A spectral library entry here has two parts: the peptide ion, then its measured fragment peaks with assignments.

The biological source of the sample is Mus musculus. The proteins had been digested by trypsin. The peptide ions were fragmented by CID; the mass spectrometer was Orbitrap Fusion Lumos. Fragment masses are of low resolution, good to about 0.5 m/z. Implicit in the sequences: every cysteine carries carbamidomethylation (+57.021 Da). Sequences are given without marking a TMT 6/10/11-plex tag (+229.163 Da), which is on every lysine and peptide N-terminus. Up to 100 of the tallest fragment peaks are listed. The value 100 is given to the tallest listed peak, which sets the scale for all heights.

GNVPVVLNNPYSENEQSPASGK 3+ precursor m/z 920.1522
376.3 19 y1+
415.2 13
472.2 12 a3+
500.3 34 b3+
514.3 20
520.3 14 y3+
569.1 14
627.4 18
662.7 13
687.6 14
688.4 84 y5+
689.3 20 y5+ M+1
690.3 13
696.3 32 b5+
708.7 18
755.4 33
756.4 14
757.4 13
773.4 17
775.4 37 y6+
776.1 16
779.5 13
791.3 12
795.5 40 b6+
803.1 16
811.7 20
812.4 25 y13++
833.4 13
839.0 18
841.1 12
842.1 16
846.7 15
848.2 24
852.1 12
854.3 15
856.5 28
860.3 14
863.7 12
866.4 50
869.2 26
870.4 12
871.3 12
872.2 20
875.4 16
876.4 21
877.5 21
878.7 34
880.0 48
881.1 15
882.2 16
884.2 55
885.2 23
886.9 37
888.0 100
889.1 17
892.6 41
893.4 38
894.5 14
897.0 15
898.1 42
899.0 79
902.2 35
903.5 41 y7+
904.5 20 y7+ M+1
908.4 40 b7+
911.0 23
938.8 12
952.6 14
963.6 13
968.4 12
982.7 15 y16++
984.1 28
992.8 23
996.6 12
1015.4 22
1022.7 26
1027.7 19
1032.4 18
1036.2 90 b17++
1036.8 13
1040.7 12
1047.5 25
1048.5 18
1083.0 12
1088.1 13
1117.5 14
1118.5 14
1120.6 13
1130.4 14
1136.6 45 b9+
1143.7 14
1146.6 16 y9+
1147.7 12 y9+ M+1
1163.8 19 b20++
1165.0 16
1190.6 13
1279.6 12
1301.6 16
1396.7 16 b11+
1439.6 23
ID confidence: confident, 99%

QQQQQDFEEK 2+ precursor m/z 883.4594
341.1 9
358.2 18 b1+
376.3 29 y1+
377.2 7 y1+ M+1
432.1 26
433.2 8
447.3 26
448.3 9
486.1 23 b2+
487.2 17
493.2 14
503.1 7
505.3 30 y2+
506.1 13 y2+ M+1
511.2 19
512.2 9
586.1 8
614.3 21 b3+
615.4 7 b3+ M+1
628.9 10
634.3 14 y3+
635.3 12
659.2 9
660.4 12
715.4 10
742.4 19 b4+
743.4 10 b4+ M+1
769.0 12
772.4 8
773.4 9
777.4 9
781.5 99 y4+
782.4 100
783.3 8
796.3 7
804.7 15
805.3 14
806.6 21
841.1 27
842.4 9
847.5 10
853.2 8
866.0 14
867.0 13
870.4 10 b5+
871.3 11
875.2 89
875.8 17
896.5 20 y5+
897.4 21
969.2 14
985.5 86 b6+
986.4 97
987.4 10
989.6 7
994.5 19
995.3 11
1007.5 7 y6-NH3+
1008.3 12
1024.4 9 y6+
1025.4 14
1117.5 12
1132.5 12 b7+
1133.4 14
1134.5 10
1135.3 19
1136.5 16
1152.6 21 y7+
1153.7 25
1154.5 9
1228.7 10
1256.6 31
1257.6 10
1261.6 14 b8+
1262.6 44
1263.5 21
1264.6 16
1281.5 26
1319.5 22
1320.6 43
1334.7 19
1335.6 27
1390.5 15
1391.6 68
1392.6 32
1393.5 7
1408.7 15 y9+
1409.7 47
1519.6 8
1520.7 8
1536.8 10
1537.9 21
1591.8 19
1592.7 17
1594.6 11
1608.8 68
1609.7 70
1610.7 38
1611.7 68
1612.7 71
ID confidence: confident, 99%

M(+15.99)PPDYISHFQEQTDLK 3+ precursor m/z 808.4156
376.2 11 y1+
377.2 5
489.3 11 y2+
580.3 6
585.2 5
593.7 7
604.4 8 y3+
616.4 12
663.1 14
665.3 6
667.5 10 b9++
668.5 10
686.2 21 b4+
687.2 5 b4+ M+1
688.0 12 y9++
699.5 7
705.4 11 y4+
706.3 6 y4+ M+1
707.2 8
715.9 5
716.7 6
726.6 5
730.5 5
731.6 20 y10++ or b10++
732.3 8
735.3 7
738.4 5
741.3 5
750.1 15
751.1 8
754.9 8
757.5 5
760.4 8
762.7 6
763.9 13
765.7 7
768.8 8
770.7 12
772.2 26
773.2 13
775.6 6
776.6 27
777.4 28
778.7 6
781.2 14
782.0 26
784.0 8
786.1 7
787.4 100
788.4 19
789.4 8
790.7 26
792.5 18
793.9 36
794.9 6
795.8 6
796.6 12
798.4 6
799.6 16
800.4 6
817.8 6
828.3 6
833.3 7
836.9 5
849.4 6 b5+
850.6 8
851.4 6
861.0 6
869.4 6
870.2 9
872.4 8
881.3 6
901.6 6
903.7 6
907.0 5
907.8 6
932.6 6
936.1 8
952.8 5
958.5 7
962.6 13 y6+ or b6+
963.4 11
967.7 8
968.6 10
985.5 7
993.3 6
994.3 12
994.9 5
1024.3 16 y15++ or b15++
1025.1 15
1049.5 6 b7+
1050.4 5 b7+ M+1
1072.6 6 y7-H2O+
1073.6 7
1074.6 7
1090.5 10 y7+
1091.6 5 y7+ M+1
1118.5 5
1134.1 7
1237.6 5 y8+
ID confidence: confident, 99%

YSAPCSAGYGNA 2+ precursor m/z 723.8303
248.1 4
261.1 5 y3+
336.1 3
393.2 7 b1+
424.1 6 y4+
446.1 2
463.2 3
464.2 5 y5-NH3+
474.7 3
480.2 7 b2+
481.1 13 y5+
512.2 27
533.3 2 b3-H2O+
534.1 2
550.3 2
551.2 49 b3+
552.2 8 y6+
579.6 4
584.7 4
593.8 38
621.4 2
622.3 14
625.0 4
632.8 2
639.2 5 y7+
641.6 3
648.4 2
655.8 3
656.6 8
657.8 8
658.7 4
659.5 2
660.8 2
662.0 4
663.0 3
665.7 8
667.3 3
669.2 5
670.5 25
671.5 5
672.4 3
674.6 6
679.5 22
683.1 3
683.7 3
685.4 3
686.8 3
688.0 5
690.6 2
691.9 15
693.0 3
693.8 3
696.4 4
697.2 7
698.9 3
699.5 2
700.7 4
702.4 100
703.5 3
706.2 31
707.6 10
708.6 3
709.4 5
712.2 6
713.0 3
713.6 2
714.9 52 precursor-H2O++
739.1 2
750.6 2
790.2 3
807.3 4
808.3 21 b5+
809.4 2 b5+ M+1
842.4 2
861.1 2
865.5 2
877.4 2
879.3 18 y9-NH3+
895.4 11 b6+
896.3 28 y9+
897.3 6 y9+ M+1
912.1 2
929.3 4
930.1 3
934.9 3
938.2 2
950.1 3
961.7 4
966.4 45 b7+
967.4 8
970.6 2
974.5 3
975.6 2
1005.7 2
1006.4 3
1007.9 2
1023.4 24 b8+
1186.5 27 b9+
1187.5 5 b9+ M+1
1243.5 10 b10+
ID confidence: confident, 99%

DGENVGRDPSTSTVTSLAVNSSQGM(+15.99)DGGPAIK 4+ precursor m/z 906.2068
329.0 5
376.2 53 y1+
377.3 8 y1+ M+1
489.3 15 y2+
536.8 11 b8++
599.7 6
643.3 11
657.4 38 y4+
658.3 9 y4+ M+1
673.1 7
679.1 6
696.7 5 y12++
714.4 11 y5+
723.5 6
743.5 5
754.0 11 y13++
771.4 14 y6+
772.6 9 y6+ M+1
773.4 21 b13++ or a6+
786.4 5
790.2 6
813.8 6
815.4 16
818.5 5
823.0 43 b14++
823.9 6
825.2 5
826.6 6
833.0 5
839.7 9
840.8 9
842.5 5
845.4 36
850.3 6
852.5 9
857.3 6
863.7 14
864.4 5
870.4 6
871.2 15
873.6 74 b15++
874.3 26
876.3 5
878.8 13
882.3 6
884.8 8
886.4 18 y7+
887.5 8 y7+ M+1
888.5 18
890.5 10
892.6 9
897.0 5
917.0 14 b16++
964.6 15 b17-H2O++
970.3 6
973.6 64 b17++
974.5 7
977.2 8
978.5 9
980.0 8
983.5 16
989.3 10 y18++
996.4 8
1001.4 6
1009.1 60 b18++
1010.1 5
1021.4 5
1033.4 10 y8+
1039.1 20 y19++
1039.9 6
1045.3 27
1058.6 100 b19++
1059.4 17
1060.9 5
1071.1 10
1072.4 11 b8+
1077.0 15
1083.0 85
1083.9 6
1085.1 5
1090.5 16 y9+
1091.5 5 y9+ M+1
1103.3 6
1115.7 46 b20++
1117.4 6
1131.4 9
1159.1 22 b21++
1202.7 10 b22++
1218.7 5 y10+
1219.8 5
1230.7 5
1257.7 6
1266.8 35 b23++
1295.3 11 b24++
1454.8 9 b27++
1483.3 38 b28++
1484.2 8
1567.0 8
1567.9 12
1637.8 6
ID confidence: confident, 99%

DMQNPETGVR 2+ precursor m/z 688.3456
227.2 5
230.1 10
273.1 3
345.1 25 b1+
346.2 7
392.3 5
415.2 6 y4-NH3+
432.2 39 y4+
433.2 26
463.3 4
464.5 10
473.0 5
476.3 10 b2+
477.2 4 b2+ M+1
490.3 4
491.3 20
492.2 9
506.4 4
543.2 8
554.6 5
568.0 4
568.9 4
576.3 5 a3+
577.5 4
580.6 5
604.4 16 b3+
605.3 8 b3+ M+1
609.6 4
613.8 4
614.9 5
617.5 3
624.3 5
634.9 6
635.9 4
640.0 5
644.3 11
647.3 5
650.5 3
653.1 4
656.9 10
658.2 34 y6+
659.2 26
660.5 4
666.9 32
667.9 9
670.9 11
671.6 5
673.1 100
674.2 6
676.3 4
678.0 4
679.7 17
680.3 15
717.4 4
718.3 33 b4+
719.2 35
720.3 7
768.9 5
772.4 11 y7+
773.3 11
774.5 6
790.6 5
796.4 5
799.4 4
823.0 6
842.0 5
844.6 6
865.6 8
866.3 16
867.0 5
885.4 14
886.5 19
887.4 5
900.5 6 y8+
901.4 9
916.5 4
917.6 9
921.4 4
944.4 23 b6+
945.3 50
946.3 12
1002.5 5
1028.4 5 b7-NH3+
1031.5 10 y9+
1032.4 29
1033.4 9
1042.5 3
1045.3 4 b7+
1046.4 11
1103.5 12
1147.5 10
1174.5 6
1202.5 20
1203.6 4
1217.5 4
1218.5 27
1219.5 38
1220.6 19
1221.5 30
1222.5 17
ID confidence: confident, 98%